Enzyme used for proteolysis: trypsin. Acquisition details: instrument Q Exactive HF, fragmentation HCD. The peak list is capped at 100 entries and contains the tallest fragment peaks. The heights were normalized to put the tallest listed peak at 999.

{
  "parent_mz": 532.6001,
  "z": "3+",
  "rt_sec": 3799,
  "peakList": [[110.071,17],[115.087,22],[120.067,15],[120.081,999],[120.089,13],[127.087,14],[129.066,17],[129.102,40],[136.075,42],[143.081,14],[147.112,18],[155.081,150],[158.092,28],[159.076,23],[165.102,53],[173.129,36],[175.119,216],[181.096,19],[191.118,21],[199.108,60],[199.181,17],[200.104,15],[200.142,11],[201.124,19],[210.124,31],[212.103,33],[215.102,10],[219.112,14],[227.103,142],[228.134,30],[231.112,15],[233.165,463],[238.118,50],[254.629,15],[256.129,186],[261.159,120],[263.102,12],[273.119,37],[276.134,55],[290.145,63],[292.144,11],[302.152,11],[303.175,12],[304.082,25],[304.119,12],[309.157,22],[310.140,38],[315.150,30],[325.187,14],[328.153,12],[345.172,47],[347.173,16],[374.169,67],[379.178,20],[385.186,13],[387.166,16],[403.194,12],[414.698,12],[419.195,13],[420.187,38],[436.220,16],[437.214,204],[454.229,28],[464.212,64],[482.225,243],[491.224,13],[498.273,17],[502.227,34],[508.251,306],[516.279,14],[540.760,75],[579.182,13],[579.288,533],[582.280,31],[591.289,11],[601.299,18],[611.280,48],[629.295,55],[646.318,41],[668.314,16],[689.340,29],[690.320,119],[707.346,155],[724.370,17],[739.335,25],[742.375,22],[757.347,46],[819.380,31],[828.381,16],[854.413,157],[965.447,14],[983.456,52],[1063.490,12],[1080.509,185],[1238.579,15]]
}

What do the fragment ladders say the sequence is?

The precursor m/z of 532.6001 at charge 3+ translates to a neutral mass of 1594.778 Da.

The y ions, taken from the C-terminus, build up from water plus a proton (19.018):
y1 175.119: +156.101 = R
y2 290.145: +115.026 = D
y3 437.214: +147.069 = F
y4 508.251: +71.037 = A
y5 579.288: +71.037 = A
y6 707.346: +128.058 = Q
y7 854.413: +147.067 = F
y8 983.456: +129.043 = E
y9 1080.509: +97.053 = P
y11 1238.579: +158.070 = a gap that could be A + S, or G + T
The whole peptide (MH+) lies 357.21 above the last y ion, matching an unassigned stretch

From a start of one proton (1.007), the b ions read from the N-terminal end:
b2 261.159: +260.152 = a gap that could be F + L/I
b ion 516.279: +255.120 = an unassigned stretch
b ion 742.375: +226.096 = a gap that could be E + P

Joining the ladders at b 261.159 and y 1238.579: 97.06 = P

These singly charged ions give only part of the sequence: [260.152 Da]P[158.070 Da]PEFQAAFDR.

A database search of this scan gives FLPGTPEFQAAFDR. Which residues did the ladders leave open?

FL accounts for the 260.152 gap (calc. 260.152).
GT accounts for the 158.070 gap (calc. 158.069).
Its calculated mass is 1594.778 Da, and the precursor gives 1594.778.

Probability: 0.99
Ions assigned:
175.119,y1
290.145,y2
437.214,y3
219.112,y3²⁺
508.251,y4
254.629,y4²⁺
579.288,y5
707.346,y6
854.413,y7
983.456,y8
1080.509,y9
540.760,y9²⁺
1238.579,y11
668.314,y12²⁺
261.159,b2
516.279,b5
742.375,b7
158.092,y1-NH3
273.119,y2-NH3
420.187,y3-NH3
491.224,y4-NH3
689.340,y6-H2O
690.320,y6-NH3
345.172,y6-H2O²⁺
419.195,y7-NH3²⁺
965.447,y8-H2O
1063.490,y9-NH3
582.280,y10-H2O²⁺
611.280,y11-NH3²⁺
498.273,b5-H2O
724.370,b7-H2O
233.165,a2
115.087,int(AA-CO)
127.087,int(PG-CO)
143.081,int(AA)
155.081,int(PG)
159.076,int(GT)
181.096,int(TP-H2O)
199.108,int(TP)
200.104,int(QA)
227.103,int(PE)
238.118,int(PGT-H2O)
256.129,int(PGT)
263.102,int(FD)
276.134,int(FQ)
310.140,int(TPE-H2O)
328.153,int(TPE)
347.173,int(FQA)
374.169,int(PEF)
482.225,int(PGTPE)
502.227,int(PEFQ)
629.295,int(PGTPEF)
120.081,imm F